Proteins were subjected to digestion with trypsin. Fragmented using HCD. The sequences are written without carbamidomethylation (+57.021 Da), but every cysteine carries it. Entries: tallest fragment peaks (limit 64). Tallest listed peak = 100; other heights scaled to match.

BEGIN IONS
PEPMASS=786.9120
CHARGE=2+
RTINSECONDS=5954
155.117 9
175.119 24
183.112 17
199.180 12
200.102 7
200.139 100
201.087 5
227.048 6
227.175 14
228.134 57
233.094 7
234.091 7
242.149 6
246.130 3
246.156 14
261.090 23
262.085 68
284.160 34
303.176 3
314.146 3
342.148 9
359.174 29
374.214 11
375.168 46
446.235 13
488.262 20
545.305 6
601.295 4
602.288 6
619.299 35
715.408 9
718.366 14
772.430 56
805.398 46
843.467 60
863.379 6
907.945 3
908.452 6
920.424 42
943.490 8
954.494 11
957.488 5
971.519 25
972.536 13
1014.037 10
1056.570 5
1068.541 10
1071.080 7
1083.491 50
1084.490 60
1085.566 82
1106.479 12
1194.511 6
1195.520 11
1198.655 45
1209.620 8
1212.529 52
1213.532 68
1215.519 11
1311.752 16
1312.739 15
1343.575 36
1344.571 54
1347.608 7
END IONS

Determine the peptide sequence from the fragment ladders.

Neutral mass 1571.809 Da (precursor m/z 786.9120, 2+).

y series, reading in from the C-terminus, initial value water plus a proton (19.018):
y1 175.119: +156.101 = R
y2 246.156: +71.037 = A
y4 446.235: +200.079 = a gap, perhaps A + E
y5 545.305: +99.070 = V
y7 715.408: +170.103 = a gap, perhaps A + V, or G + L/I
y8 772.430: +57.022 = G
y9 843.467: +71.037 = A
y10 971.519: +128.052 = Q
y11 1085.566: +114.047 = N
y12 1198.655: +113.089 = L/I
y13 1311.752: +113.097 = L/I
Step from the last y ion to MH+: 261.06 = a gap, perhaps C(+57.02) + T, or M(+15.99) + N

Here is the b series, read from the N-terminus and starting from a proton (1.007):
b2 262.085: +261.078 = a gap, perhaps C(+57.02) + T, or M(+15.99) + N
b3 375.168: +113.083 = L/I
b5 602.288: +227.120 = a gap, perhaps A + R, or L/I + N, or Q + V

Sequence with mass gaps: [261.078]LLNQAG[170.103]V[200.079]AR. Leu and Ile weigh the same, so both are written L.

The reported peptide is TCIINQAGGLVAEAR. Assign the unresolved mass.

261.078 = TC[+57.0215] (calculated 261.078)
170.103 = GL (calculated 170.106)
200.079 = AE (calculated 200.080)
Its calculated mass is 1571.809 Da, and the precursor gives 1571.809.

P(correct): 99%
Fragment annotation:
175.119 → y1
246.156 → y2
446.235 → y4
545.305 → y5
715.408 → y7
772.430 → y8
843.467 → y9
971.519 → y10
1085.566 → y11
1198.655 → y12
1311.752 → y13
262.085 → b2
375.168 → b3
602.288 → b5
954.494 → y10-NH3
1068.541 → y11-NH3
234.091 → a2
314.146 → int(NQA)
Probable second peptide in the scan: NLMEYDSVMNAQR, 2+, precursor 785.85. Ions: b2 228.134, y2 303.176, b3 359.174, y3 374.214, y5 619.299, y6 718.366, y7 805.398, y8 920.424, y9 1083.491, y10 1212.529, y11 1343.575